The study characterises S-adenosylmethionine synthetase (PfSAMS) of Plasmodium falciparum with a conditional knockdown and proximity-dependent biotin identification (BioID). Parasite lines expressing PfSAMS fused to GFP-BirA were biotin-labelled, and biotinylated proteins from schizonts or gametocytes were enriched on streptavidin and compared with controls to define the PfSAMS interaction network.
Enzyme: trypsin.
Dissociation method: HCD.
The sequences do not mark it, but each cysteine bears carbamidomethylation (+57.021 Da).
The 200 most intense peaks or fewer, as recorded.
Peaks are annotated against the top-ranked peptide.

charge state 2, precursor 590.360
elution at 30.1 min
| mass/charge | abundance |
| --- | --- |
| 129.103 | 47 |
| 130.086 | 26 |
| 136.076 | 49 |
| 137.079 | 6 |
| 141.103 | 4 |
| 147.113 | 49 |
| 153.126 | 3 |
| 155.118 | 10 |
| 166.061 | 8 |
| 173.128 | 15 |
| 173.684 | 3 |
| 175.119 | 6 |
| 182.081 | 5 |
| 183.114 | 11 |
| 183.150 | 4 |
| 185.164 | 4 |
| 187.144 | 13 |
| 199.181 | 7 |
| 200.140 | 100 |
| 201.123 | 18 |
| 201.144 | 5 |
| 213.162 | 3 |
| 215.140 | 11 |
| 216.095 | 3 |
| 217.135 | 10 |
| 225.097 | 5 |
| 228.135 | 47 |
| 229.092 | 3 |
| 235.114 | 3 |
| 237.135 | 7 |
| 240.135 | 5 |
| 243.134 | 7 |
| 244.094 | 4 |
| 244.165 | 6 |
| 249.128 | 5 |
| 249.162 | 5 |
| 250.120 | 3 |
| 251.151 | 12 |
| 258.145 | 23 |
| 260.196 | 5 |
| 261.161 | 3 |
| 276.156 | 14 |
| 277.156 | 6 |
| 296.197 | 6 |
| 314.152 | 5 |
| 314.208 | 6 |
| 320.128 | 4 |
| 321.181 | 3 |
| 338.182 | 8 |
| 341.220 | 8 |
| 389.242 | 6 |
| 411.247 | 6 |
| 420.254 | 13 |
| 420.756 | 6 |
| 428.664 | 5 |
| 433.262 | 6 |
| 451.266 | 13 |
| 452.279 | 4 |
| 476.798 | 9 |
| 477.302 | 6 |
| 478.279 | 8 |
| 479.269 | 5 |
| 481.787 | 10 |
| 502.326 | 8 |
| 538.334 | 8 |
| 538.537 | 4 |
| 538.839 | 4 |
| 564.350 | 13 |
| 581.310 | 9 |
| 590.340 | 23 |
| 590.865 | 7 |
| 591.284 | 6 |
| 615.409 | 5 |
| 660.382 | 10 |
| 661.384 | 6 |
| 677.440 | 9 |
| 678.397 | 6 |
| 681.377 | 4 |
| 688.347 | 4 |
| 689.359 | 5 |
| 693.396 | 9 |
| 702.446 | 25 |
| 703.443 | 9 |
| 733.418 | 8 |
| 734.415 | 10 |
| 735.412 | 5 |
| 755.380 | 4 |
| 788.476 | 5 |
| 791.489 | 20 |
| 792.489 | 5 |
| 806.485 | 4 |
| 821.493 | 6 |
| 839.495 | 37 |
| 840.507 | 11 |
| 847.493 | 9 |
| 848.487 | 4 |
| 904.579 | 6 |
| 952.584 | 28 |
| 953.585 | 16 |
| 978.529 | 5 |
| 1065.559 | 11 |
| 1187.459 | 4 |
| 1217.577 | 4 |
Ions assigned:
* 147.113 = y1
* 276.156 = y2
* 389.242 = y3
* 502.326 = y4
* 615.409 = y5
* 702.446 = y6
* 839.495 = y7
* 420.254 = y7^2+
* 952.584 = y8
* 476.798 = y8^2+
* 228.135 = b2
* 341.220 = b3
* 478.279 = b4
* 678.397 = b6
* 791.489 = b7
* 129.103 = y1-H2O
* 130.086 = y1-NH3
* 258.145 = y2-H2O
* 821.493 = y7-H2O
* 411.247 = y7-H2O^2+
* 660.382 = b6-H2O
* 200.140 = a2
* 173.128 = internal SI-CO
* 183.114 = internal SI-H2O
* 201.123 = internal SI
* 215.140 = internal LE-CO
* 225.097 = internal HS
* 243.134 = internal LE
* 251.151 = internal IH
* 296.197 = internal SIL-H2O
* 314.208 = internal SIL
* 338.182 = internal IHS
* 451.266 = internal IIHS
* 201.144 = a2 isotope
* 420.756 = y7^2+ isotope
* 477.302 = y8^2+ isotope
* 661.384 = b6-H2O isotope
* 792.489 = b7 isotope
* 953.585 = y8 isotope
Candidate sequences:
- NIIHSILLEK, 0.99
PTMs: none; Chemical formula: C54H94N14O15; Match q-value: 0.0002; Observed mass: 1178.705 Da; Order not shown by the fragments: N1-I2